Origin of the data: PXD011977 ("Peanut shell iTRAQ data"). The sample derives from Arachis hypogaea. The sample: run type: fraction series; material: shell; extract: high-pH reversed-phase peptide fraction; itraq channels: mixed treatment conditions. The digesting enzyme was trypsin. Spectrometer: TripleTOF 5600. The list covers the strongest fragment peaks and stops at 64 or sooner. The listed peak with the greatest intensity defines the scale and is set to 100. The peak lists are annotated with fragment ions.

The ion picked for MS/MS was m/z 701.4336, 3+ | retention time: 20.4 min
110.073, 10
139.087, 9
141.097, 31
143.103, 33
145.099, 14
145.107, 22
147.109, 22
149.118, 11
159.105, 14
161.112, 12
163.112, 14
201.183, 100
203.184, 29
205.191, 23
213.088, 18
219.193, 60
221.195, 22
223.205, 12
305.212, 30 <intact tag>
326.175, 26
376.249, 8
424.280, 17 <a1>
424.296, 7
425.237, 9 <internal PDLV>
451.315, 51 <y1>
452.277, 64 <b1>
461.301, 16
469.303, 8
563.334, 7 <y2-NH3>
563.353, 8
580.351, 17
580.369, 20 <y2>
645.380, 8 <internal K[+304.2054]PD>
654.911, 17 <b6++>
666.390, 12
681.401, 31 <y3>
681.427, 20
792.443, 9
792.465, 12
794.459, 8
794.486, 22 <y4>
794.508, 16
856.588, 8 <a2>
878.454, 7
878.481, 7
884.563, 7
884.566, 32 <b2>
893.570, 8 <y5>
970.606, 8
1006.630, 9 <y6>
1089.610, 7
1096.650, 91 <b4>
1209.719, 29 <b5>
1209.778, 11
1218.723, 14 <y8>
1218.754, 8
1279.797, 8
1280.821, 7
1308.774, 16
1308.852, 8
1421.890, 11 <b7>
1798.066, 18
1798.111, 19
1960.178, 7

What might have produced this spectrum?
[+304.2054]-FK[+304.2054]PDLVITEK[+304.2054] 0.99

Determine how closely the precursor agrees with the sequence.
A theoretical m/z of 701.4378 puts the error at -6.0 ppm.